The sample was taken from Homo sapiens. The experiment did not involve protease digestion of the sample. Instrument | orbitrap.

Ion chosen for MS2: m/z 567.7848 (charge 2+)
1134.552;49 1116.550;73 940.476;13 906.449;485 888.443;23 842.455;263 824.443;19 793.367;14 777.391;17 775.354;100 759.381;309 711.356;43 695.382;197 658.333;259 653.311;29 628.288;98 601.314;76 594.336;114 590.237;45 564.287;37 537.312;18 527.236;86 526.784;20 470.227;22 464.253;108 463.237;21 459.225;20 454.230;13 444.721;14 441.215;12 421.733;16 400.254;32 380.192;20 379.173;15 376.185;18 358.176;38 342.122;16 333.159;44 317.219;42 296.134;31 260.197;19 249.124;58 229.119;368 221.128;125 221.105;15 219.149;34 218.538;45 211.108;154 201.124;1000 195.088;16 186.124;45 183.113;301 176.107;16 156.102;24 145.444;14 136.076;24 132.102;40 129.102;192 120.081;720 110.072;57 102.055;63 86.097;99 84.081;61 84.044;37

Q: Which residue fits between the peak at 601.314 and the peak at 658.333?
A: Subtraction gives 57.019, which matches the residue mass of glycine (G) (57.021).

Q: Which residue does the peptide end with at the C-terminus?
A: Leucine or isoleucine [L/I].

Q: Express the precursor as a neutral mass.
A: 1133.555 Da. Working: subtract the proton mass 1.00728 from the m/z, then multiply by 2.

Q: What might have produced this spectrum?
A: EVFTGHM(ox)GKL
Assignment confidence: 0.99

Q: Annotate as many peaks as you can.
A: 84.044 is immonium E-H2O, 84.081 is immonium K-NH3, 86.097 is immonium L/I, 102.055 is a1, 110.072 is immonium H, 120.081 is immonium F, 132.102 is y1, 186.124 is int GK, 195.088 is int GH, 201.124 is a2, 211.108 is b2-H2O, 221.128 is int FT-CO, 229.119 is b2, 249.124 is int FT, 260.197 is y2, 296.134 is int TGH, 317.219 is y3, 333.159 is int M(ox)GK, 342.122 is int GHM(ox), 358.176 is b3-H2O, 376.185 is b3, 380.192 is y7++, 400.254 is y4-CH4SO, 444.721 is y8-H2O++, 459.225 is b4-H2O, 464.253 is y4, 537.312 is y5-CH4SO, 594.336 is y6-CH4SO, 601.314 is y5, 658.333 is y6, 695.382 is y7-CH4SO, 759.381 is y7, 842.455 is y8-CH4SO, 888.443 is y8-H2O, 906.449 is y8, 1134.552 is precursor